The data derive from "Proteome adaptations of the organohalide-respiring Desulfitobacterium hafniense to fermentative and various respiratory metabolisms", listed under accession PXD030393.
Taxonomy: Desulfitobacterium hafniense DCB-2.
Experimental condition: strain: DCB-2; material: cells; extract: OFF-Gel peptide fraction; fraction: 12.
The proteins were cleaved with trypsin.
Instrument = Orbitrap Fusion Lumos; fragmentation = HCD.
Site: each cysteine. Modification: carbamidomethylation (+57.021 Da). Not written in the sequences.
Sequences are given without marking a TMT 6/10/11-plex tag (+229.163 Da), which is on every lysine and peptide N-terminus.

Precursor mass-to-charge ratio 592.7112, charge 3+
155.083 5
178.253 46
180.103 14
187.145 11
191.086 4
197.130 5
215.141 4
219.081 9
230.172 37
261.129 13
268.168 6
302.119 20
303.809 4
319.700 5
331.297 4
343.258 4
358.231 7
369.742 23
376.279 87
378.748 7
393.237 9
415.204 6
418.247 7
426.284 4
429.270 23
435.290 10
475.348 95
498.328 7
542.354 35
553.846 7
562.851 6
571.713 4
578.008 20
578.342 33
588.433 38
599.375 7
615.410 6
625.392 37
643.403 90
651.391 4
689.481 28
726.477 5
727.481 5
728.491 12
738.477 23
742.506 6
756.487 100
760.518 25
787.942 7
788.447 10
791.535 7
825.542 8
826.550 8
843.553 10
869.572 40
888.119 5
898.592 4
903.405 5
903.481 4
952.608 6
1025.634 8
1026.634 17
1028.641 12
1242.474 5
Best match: QALTLLM[Oxidation]ATLVK (99%)
Modified residues: oxidation on M7 | Matched intensity: 67% | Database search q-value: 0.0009 | Protein match: ABC transporter related (Dhaf_4551, B8FWQ4) | Residues: 155-166 | Precursor neutral mass: 1775.112 Da
Assignments:
155.083 5 ?
178.253 46 ?
180.103 14 ?
187.145 11 internal LT-CO
191.086 4 internal M[Oxidation]A-CO
197.130 5 internal LT-H2O
215.141 4 internal LT
219.081 9 internal M[Oxidation]A
230.172 37 cleaved tag
261.129 13 internal LM[Oxidation]
268.168 6 ?
302.119 20 ?
303.809 4 ?
319.700 5 ?
331.297 4 ?
343.258 4 ?
358.231 7 b1
369.742 23 ?
376.279 87 y1
378.748 7 ?
393.237 9 ?
415.204 6 ?
418.247 7 ?
426.284 4 ?
429.270 23 b2
435.290 10 ?
475.348 95 y2
498.328 7 ?
542.354 35 b3
553.846 7 ?
562.851 6 ?
571.713 4 ?
578.008 20 ?
578.342 33 ?
588.433 38 y3
599.375 7 ?
615.410 6 a4
625.392 37 b4-H2O
643.403 90 b4
651.391 4 ?
689.481 28 y4
726.477 5 ?
727.481 5 ?
728.491 12 a5
738.477 23 b5-H2O
742.506 6 y5-H2O
756.487 100 b5
760.518 25 y5
787.942 7 ?
788.447 10 ?
791.535 7 ?
825.542 8 ?
826.550 8 ?
843.553 10 y6-CH4SO
869.572 40 b6
888.119 5 ?
898.592 4 ?
903.405 5 ?
903.481 4 ?
952.608 6 b7-CH4SO
1025.634 8 ?
1026.634 17 ?
1028.641 12 ?
1242.474 5 ?